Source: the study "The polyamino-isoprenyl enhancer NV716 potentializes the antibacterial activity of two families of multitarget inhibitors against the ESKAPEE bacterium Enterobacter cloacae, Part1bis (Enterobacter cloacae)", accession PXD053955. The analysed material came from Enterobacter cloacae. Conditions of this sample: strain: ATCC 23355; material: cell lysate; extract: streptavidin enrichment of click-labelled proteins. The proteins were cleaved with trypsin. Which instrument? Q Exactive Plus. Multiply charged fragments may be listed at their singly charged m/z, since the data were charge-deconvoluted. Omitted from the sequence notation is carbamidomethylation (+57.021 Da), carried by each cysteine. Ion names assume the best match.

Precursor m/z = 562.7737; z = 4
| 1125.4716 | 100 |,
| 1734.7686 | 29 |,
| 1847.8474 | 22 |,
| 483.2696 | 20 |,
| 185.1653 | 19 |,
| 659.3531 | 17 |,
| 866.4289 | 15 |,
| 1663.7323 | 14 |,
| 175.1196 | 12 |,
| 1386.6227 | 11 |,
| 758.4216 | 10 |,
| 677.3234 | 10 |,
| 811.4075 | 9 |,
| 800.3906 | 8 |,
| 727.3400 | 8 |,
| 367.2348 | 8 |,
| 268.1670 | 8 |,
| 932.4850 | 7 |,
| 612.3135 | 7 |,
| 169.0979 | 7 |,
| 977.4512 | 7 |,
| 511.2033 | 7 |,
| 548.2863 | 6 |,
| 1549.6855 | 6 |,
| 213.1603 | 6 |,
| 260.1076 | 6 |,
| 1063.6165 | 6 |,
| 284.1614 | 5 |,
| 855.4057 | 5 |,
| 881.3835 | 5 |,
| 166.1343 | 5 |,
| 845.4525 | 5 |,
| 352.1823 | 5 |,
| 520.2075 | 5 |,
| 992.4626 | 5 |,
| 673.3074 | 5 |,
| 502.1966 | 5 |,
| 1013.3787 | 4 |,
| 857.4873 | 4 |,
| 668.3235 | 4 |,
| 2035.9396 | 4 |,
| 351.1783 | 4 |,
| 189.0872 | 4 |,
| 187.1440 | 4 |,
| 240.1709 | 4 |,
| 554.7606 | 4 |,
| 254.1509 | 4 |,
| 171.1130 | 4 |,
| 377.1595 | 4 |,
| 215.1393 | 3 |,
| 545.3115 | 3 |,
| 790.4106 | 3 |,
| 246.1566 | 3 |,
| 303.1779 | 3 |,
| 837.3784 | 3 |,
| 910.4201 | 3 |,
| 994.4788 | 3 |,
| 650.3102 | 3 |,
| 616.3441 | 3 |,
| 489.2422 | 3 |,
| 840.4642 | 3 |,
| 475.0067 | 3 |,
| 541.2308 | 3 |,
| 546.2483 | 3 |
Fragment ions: 175.1196 [y1]; 185.1653 [a2]; 213.1603 [b2]; 483.2696 [y5]; 612.3135 [y6]; 650.3102 [y17^3]; 727.3400 [y7]; 837.3784 [y8-18]; 845.4525 [b8-17]; 855.4057 [y8]; 992.4626 [y9]; 1386.6227 [y12]; 1549.6855 [y13]; 1663.7323 [y14]; 1734.7686 [y15]; 1847.8474 [y16]; 2035.9396 [y18]
Top hit: VLSTLANYHEQHQDEPGPGR (confidence 0.99)
Error: -0.5 ppm
Cleavages seen: 13 of 19
Measured neutral mass: 2247.066 Da